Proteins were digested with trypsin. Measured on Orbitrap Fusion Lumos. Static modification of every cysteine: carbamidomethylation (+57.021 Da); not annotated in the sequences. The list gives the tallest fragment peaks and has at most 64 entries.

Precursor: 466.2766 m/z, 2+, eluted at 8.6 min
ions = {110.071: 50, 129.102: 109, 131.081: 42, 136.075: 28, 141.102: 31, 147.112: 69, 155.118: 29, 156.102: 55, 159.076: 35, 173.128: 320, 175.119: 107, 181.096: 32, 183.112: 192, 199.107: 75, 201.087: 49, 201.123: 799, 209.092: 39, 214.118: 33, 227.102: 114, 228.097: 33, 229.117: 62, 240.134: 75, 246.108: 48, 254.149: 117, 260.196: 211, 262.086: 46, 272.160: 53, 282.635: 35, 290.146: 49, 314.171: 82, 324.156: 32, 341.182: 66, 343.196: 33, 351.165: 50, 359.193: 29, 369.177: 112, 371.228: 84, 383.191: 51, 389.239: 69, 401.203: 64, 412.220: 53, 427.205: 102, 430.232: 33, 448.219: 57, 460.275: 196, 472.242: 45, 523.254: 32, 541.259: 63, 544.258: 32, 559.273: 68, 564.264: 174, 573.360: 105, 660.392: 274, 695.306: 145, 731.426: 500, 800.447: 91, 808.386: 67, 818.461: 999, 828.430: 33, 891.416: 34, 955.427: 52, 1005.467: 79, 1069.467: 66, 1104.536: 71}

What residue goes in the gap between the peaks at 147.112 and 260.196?
For a gap of 113.084, the match is leucine or isoleucine (L/I), with residue mass 113.084.

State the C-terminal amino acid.
K, lysine.

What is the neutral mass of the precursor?
930.539 Da, from (m/z − 1.00728) × 2.

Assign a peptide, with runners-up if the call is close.
ISASLAELK
How sure: confident

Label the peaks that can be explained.
y1-H2O+	129.102
SA-CO internal	131.081
y1+	147.112
SA internal	159.076
a2+	173.128
b2-H2O+	183.112
AE internal	201.087
b2+	201.123
SAS-H2O internal	228.097
SAS internal	246.108
b3-H2O+	254.149
y2+	260.196
b3+	272.160
LAE internal	314.171
b4-H2O+	341.182
ASLA internal	343.196
b4+	359.193
y3-H2O+	371.228
y3+	389.239
SLAE internal	401.203
y4+	460.275
y5+	573.360
y6+	660.392
y7+	731.426
y8-H2O+	800.447
y8+	818.461
Likely interfering peptide: DIVNM[+15.9949]LMHHDR [z=3] - y1+ 175.119, b2+ 229.117, y2+ 290.146, y3+ 427.205, y4+ 564.264, y5+ 695.306, y6+ 808.386, y7+ 955.427, y8+ 1069.467